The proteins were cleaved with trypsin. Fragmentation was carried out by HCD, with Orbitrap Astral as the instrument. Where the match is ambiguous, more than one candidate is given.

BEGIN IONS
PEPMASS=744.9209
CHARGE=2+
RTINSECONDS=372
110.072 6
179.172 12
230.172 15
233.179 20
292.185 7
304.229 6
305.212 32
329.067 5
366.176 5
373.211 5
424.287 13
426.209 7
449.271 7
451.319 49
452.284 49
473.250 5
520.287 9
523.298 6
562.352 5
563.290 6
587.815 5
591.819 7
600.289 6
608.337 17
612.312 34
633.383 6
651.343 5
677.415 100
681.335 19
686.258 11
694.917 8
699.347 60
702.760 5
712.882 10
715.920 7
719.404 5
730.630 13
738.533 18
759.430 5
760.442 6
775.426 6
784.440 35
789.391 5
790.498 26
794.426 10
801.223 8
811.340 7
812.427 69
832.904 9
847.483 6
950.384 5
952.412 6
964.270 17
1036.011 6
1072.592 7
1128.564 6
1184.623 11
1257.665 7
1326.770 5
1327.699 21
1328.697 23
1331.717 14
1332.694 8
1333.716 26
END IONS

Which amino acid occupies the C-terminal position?
That is lysine (K).

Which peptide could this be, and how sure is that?
1. (tmtpro)-FC(cam)SLPEK(tmtpro) (98%)

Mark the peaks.
y1 at 451.319; y3 at 677.415; y4 at 790.498; b1 at 452.284; b2 at 612.312; b3 at 699.347; b4 at 812.427; y2-H2O at 562.352; b3-H2O at 681.335; a1 at 424.287; tag ion at 305.212

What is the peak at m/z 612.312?
At m/z 612.312 the ion is b2, which denotes the first 2 residues (FC), charge 1+.

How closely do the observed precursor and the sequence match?
Using the theoretical m/z of 744.9224, one obtains an error of -2.1 ppm.

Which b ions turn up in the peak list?
b1, b2, b3 and b4.

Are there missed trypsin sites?
None.